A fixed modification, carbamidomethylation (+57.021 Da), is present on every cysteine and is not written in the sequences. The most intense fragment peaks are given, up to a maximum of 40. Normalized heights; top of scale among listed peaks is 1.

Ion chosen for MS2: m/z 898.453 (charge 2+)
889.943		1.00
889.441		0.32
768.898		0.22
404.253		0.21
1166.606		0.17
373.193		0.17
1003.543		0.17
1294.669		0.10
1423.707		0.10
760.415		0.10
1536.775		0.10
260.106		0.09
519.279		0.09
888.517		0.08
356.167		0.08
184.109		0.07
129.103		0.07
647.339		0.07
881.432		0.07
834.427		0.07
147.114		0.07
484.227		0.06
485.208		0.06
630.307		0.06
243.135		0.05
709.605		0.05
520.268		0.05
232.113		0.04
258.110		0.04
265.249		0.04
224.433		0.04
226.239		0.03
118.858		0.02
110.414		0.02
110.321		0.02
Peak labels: 147.11 y1 +K; 404.25 y4 +GSI; 519.28 y5 +D; 647.34 y6 +Q; 760.42 y7 +L; 888.52 y8 +K; 1003.54 y9 +D; 1166.61 y10 +Y; 1294.67 y11 +Q; 1423.71 y12 +E; 1536.78 y13 +L; 768.90 y13^2; 834.43 y14^2 +M; 260.11 b2 +QM; 373.19 b3 +L; 129.10 y1-18; 630.31 y6-17; 356.17 b3-17; 484.23 b4-18; 485.21 b4-17; 232.11 a2; 889.44 p-18^2; 889.94 p-17^2; 243.14 internal LE; 258.11 internal EQ
Leading candidate: QMLEQYDKLQDGSIK (confident, 99%)
Elemental formula: C77H126N20O27S | Calculated mass: 1794.8822 Da | Explained intensity: 90% | Backbone bonds with an ion: 12 of 14 | Protein's organism: Homo sapiens | Neutral mass: 1794.891 Da

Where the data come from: The biological material was derived from Homo sapiens. Fragmentation | HCD.